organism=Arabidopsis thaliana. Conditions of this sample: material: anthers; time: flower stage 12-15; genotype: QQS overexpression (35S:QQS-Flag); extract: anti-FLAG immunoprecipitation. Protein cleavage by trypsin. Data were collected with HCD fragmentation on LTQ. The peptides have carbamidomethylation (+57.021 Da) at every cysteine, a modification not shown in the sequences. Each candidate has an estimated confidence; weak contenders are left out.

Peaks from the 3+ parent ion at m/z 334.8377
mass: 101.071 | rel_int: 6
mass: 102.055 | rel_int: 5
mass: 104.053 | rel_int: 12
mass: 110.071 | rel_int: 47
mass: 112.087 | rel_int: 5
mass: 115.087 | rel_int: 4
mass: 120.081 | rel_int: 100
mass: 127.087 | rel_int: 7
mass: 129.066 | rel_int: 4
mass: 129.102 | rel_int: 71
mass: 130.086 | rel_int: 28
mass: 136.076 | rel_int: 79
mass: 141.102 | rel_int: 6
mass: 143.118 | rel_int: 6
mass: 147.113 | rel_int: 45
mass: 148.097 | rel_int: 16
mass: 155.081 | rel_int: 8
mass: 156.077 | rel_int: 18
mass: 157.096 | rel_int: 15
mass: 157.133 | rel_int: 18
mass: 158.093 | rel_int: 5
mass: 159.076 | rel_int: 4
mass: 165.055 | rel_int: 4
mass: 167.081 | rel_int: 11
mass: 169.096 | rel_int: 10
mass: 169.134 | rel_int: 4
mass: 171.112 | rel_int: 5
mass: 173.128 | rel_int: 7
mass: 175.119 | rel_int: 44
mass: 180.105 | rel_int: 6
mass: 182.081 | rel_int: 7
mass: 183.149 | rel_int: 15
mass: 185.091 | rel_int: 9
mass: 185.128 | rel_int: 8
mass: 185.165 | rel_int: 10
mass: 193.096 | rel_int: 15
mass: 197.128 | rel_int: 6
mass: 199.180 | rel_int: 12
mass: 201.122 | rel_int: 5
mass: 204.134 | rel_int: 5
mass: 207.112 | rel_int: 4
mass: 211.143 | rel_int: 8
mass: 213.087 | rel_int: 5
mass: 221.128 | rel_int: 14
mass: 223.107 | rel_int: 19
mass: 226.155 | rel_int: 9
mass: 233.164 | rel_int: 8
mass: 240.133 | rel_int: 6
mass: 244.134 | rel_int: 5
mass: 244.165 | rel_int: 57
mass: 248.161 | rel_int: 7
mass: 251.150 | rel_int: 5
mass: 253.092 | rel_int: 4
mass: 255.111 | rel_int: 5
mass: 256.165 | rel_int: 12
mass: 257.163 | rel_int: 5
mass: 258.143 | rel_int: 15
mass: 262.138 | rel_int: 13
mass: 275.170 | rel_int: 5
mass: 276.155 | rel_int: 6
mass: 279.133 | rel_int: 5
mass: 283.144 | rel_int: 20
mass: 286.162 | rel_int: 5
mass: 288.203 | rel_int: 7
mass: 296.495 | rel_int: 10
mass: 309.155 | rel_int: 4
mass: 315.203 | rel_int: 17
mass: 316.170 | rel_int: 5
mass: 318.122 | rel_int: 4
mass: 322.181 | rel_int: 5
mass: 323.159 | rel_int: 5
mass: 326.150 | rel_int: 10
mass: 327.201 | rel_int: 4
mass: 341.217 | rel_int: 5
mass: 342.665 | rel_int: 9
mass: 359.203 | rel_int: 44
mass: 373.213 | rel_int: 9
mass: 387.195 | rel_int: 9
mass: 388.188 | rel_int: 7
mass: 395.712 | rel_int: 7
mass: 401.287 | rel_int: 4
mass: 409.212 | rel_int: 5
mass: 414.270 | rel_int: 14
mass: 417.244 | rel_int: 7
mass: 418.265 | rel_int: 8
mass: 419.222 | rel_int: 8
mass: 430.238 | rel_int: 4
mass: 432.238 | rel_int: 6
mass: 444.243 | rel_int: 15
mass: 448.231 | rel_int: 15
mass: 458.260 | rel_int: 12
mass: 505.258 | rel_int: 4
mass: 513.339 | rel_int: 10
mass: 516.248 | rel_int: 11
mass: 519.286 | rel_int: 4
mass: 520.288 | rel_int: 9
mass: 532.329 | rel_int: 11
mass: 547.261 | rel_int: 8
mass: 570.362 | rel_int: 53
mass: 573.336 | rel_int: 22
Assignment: DPFRPDQK - almost certain
Mods: none
Calculated monoisotopic mass: 1001.4930 Da
Error: -1.8 ppm
Explained intensity: 27%
Identified fragments: y1 = 147.11 | y2 = 275.17 | y4++ = 244.13 | y5++ = 322.18 | y6++ = 395.71 | y7++ = 444.24 | y7+++ = 296.50 | b2 = 213.09 | b4 = 516.25 | y1-H2O = 129.10 | y1-NH3 = 130.09 | y2-H2O = 257.16 | y2-NH3 = 258.14 | y6-NH3++ = 387.20 | a2 = 185.09 | immonium Q = 101.07 | immonium R-NH3 = 112.09 | immonium F = 120.08